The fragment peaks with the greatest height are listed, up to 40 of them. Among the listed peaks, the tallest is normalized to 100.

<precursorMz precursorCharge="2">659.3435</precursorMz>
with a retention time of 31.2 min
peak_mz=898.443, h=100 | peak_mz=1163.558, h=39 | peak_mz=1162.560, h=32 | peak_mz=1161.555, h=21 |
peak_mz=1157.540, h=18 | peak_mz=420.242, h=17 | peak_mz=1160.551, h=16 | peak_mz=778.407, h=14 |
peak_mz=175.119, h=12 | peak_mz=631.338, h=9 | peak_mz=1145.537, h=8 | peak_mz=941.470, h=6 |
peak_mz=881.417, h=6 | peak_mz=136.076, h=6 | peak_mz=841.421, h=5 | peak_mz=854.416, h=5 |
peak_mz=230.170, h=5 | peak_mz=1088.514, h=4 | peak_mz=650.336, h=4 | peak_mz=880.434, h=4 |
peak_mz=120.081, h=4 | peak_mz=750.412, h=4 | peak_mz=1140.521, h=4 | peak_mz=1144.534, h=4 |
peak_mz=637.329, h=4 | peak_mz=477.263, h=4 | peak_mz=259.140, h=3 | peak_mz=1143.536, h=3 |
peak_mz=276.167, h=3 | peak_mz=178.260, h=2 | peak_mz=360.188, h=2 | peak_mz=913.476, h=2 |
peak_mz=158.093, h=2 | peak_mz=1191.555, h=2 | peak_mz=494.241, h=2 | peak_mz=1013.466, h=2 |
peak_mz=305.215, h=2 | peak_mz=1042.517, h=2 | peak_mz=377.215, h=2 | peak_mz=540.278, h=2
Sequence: (tmtpro)-DGPGFYTTR
Chance of being right: 0.99
Mods: a TMTpro tag on the N-terminus
Elemental formula: C53[13C]7H89N13[15N]2O18
Monoisotopic mass: 1316.6686 Da
Precursor error: +3.0 ppm
Bonds covered: 7 of 8
Protein: Trifunctional enzyme subunit alpha, mitochondrial (Hadha, Q8BMS1)
Location: 541-549
Neutral mass: 1316.672 Da
Order not fixed by the main ion series: P3-G4
Fragment assignments: immonium F 120.081; immonium Y 136.076; y1-NH3 158.093; y1 175.119; y2-NH3 259.140; y2 276.167; intact tag 305.215; y3-NH3 360.188; y3 377.215; b1 420.242; b2 477.263; y4 540.278; b4 631.338; prec-H2O++ 650.336; a5 750.412; b5 778.407; y7 841.421; y8-H2O 880.434; y8-NH3 881.417; y8 898.443; a6 913.476; b6 941.470; b7 1042.517

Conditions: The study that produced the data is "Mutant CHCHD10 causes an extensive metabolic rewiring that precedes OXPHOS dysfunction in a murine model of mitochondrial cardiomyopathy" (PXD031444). The sample was obtained from Mus musculus. Sample details: material: heart. The sample was digested using trypsin. Spectra from Orbitrap Fusion Lumos, fragmentation method HCD.